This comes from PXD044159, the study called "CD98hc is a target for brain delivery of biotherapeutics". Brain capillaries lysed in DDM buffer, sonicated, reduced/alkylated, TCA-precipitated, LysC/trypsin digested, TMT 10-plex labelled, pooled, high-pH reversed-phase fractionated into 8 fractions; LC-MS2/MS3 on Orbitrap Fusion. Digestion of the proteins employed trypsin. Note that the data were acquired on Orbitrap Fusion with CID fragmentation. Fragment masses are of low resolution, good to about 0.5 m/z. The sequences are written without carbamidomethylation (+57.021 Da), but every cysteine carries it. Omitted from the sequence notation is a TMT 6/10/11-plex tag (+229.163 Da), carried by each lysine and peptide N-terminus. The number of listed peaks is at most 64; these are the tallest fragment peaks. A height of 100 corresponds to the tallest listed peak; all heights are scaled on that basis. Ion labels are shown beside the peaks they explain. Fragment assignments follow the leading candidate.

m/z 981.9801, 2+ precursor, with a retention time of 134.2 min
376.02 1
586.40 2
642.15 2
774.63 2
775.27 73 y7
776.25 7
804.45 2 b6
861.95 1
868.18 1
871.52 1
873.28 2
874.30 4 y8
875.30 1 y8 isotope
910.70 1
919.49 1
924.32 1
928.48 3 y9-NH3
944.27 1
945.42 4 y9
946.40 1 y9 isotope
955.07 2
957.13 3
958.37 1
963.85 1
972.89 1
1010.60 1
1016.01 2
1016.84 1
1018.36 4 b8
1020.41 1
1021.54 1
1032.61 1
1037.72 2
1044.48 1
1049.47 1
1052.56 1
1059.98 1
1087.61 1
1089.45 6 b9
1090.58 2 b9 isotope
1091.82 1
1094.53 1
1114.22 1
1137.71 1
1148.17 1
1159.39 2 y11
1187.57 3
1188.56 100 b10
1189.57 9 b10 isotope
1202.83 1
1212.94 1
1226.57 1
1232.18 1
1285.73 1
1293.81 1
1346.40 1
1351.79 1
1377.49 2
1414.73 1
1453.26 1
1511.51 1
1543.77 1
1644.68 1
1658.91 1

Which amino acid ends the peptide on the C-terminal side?
D (aspartate).

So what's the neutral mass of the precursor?
Taking the proton mass 1.00728 off the m/z and then multiplying by 2 gives 1961.946 Da.

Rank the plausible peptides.
- VSGISMDVAVPEETGQD (prob. 0.99)

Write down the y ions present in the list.
y7, y8, y9 and y11.

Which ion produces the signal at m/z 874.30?
What appears at m/z 874.30 is y8, namely the last 8 residues (VPEETGQD), charge 1+.

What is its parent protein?
Basement membrane-specific heparan sulfate proteoglycan core protein (HSPG2, P98160), residues 1102 to 1118.